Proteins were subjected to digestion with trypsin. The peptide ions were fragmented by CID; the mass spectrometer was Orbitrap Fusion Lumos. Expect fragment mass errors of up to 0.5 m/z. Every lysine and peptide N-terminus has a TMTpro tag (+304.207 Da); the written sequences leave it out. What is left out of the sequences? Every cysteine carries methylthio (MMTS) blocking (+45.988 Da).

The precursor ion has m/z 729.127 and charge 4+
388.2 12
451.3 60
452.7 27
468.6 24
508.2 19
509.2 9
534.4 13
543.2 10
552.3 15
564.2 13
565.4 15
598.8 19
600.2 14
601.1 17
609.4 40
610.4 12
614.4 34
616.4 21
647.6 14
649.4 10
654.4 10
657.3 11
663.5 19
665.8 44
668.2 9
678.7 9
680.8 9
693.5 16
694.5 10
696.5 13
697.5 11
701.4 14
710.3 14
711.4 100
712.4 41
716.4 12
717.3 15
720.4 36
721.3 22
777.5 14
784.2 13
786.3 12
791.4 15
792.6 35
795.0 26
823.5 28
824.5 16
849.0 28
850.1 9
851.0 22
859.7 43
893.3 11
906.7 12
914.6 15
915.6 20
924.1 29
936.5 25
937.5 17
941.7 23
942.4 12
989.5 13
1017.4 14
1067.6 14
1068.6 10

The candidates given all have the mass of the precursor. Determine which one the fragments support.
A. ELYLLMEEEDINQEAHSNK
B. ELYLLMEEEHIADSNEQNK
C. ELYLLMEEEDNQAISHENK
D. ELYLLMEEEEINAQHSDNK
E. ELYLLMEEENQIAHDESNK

D: ELYLLMEEEEINAQHSDNK. Matched b and y ions stand at 12 for A, 14 for B, 14 for C, 17 for D and 14 for E.

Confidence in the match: 99%
Peak identities: 451.3 y1 +K | 565.4 y2 +N | 609.4 y8²⁺ | 665.8 y9²⁺ +I | 795.0 y11²⁺ +EE | 859.7 y12²⁺ +E | 924.1 y13²⁺ +E | 989.5 y14²⁺ +M | 710.3 b3 +ELY | 823.5 b4 +L | 936.5 b5 +L | 1067.6 b6 +M | 792.6 b10²⁺ | 849.0 b11²⁺ +I | 941.7 b13²⁺ +NA | 824.5 b4+i | 937.5 b5+i | 1068.6 b6+i